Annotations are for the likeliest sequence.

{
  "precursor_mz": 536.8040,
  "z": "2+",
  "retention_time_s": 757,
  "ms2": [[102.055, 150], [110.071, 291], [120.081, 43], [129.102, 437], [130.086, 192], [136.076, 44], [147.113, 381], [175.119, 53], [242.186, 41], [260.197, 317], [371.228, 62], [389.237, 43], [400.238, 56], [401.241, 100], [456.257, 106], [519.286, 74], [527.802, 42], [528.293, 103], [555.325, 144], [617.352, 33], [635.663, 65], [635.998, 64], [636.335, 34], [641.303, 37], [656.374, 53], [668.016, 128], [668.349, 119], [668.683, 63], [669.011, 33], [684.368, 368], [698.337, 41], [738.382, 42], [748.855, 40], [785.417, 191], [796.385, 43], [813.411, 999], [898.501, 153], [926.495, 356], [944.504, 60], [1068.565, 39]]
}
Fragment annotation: 147.11 = y1 +K; 260.20 = y2 +L; 389.24 = y3 +E; 617.35 = y5 +VE; 456.26 = b4; 555.33 = b5 +V; 684.37 = b6 +E; 813.41 = b7 +E; 926.50 = b8 +L; 129.10 = y1-H2O; 130.09 = y1-NH3; 242.19 = y2-H2O; 371.23 = y3-H2O; 796.39 = b7-NH3; 656.37 = a6; 785.42 = a7; 898.50 = a8; 527.80 = precursor-H2O^2; 528.29 = precursor-NH3^2; 102.06 = immonium E
Assignment: RVAEVEELK
Confidence: very strong, 99%
Modified residues: none; Error: +1.0 ppm; Explained intensity: 75%; Bonds covered: 5 of 8; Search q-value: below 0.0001; Species: Akkermansia muciniphila; Neutral mass: 1071.593 Da

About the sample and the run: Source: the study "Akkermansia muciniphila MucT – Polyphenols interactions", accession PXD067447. Species: Akkermansia muciniphila ATCC BAA-835. The sample: strain: MucT (ATCC BAA-835); material: cells; medium: basal medium; treatment: vehicle control; time: 12 h. Proteins were proteolysed with trypsin. MS/MS on Orbitrap Exploris 480, fragmentation by HCD.